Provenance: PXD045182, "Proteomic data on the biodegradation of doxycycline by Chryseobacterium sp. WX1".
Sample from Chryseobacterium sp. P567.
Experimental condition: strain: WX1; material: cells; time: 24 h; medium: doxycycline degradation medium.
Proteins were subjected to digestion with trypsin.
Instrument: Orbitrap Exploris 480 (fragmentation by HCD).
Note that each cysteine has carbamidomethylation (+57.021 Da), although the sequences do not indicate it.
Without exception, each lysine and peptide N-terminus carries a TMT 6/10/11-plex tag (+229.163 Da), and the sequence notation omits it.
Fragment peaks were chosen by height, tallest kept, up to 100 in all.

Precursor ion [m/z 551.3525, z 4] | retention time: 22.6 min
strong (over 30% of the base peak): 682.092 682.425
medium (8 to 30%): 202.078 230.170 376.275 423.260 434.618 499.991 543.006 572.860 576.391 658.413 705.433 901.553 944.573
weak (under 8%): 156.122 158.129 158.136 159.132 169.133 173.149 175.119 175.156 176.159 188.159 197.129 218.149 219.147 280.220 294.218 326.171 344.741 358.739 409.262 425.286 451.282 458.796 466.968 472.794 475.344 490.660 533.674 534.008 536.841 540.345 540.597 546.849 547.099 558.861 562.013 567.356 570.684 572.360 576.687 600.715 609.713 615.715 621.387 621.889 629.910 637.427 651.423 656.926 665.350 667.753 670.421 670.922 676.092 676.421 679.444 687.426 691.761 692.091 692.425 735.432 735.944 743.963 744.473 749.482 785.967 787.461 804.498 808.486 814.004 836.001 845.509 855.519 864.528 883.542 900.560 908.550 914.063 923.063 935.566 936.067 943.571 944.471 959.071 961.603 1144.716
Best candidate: KEEVKPVETVK
Confidence in the match: 99%
Modified residues: only the fixed ones; Formula: C89[13C]16H180N18[15N]4O27; Explained intensity: 46%; Source protein: Translation initiation factor IF-2 (infB, A0A411DR33); Residues: 180-190; Precursor neutral mass: 2201.381 Da
Fragment assignments:
376.275 → y1
475.344 → y2
576.391 → y3
705.433 → y4
804.498 → y5
901.553 → y6
451.282 → y6(2+)
629.910 → y7(2+)
679.444 → y8(2+)
743.963 → y9(2+)
808.486 → y10(2+)
294.218 → b1(2+)
358.739 → b2(2+)
845.509 → b3
423.260 → b3(2+)
944.573 → b4
472.794 → b4(2+)
651.423 → b5(2+)
434.618 → b5(3+)
466.968 → b6(3+)
749.482 → b7(2+)
499.991 → b7(3+)
814.004 → b8(2+)
543.006 → b8(3+)
864.528 → b9(2+)
576.687 → b9(3+)
914.063 → b10(2+)
609.713 → b10(3+)
687.426 → y4-H2O
883.542 → y6-H2O
855.519 → b9-H2O(2+)
546.849 → precursor-H2O(4+)
547.099 → precursor-NH3(4+)
169.133 → PV-CO internal
197.129 → PV internal
326.171 → PVE internal
230.170 → tag ion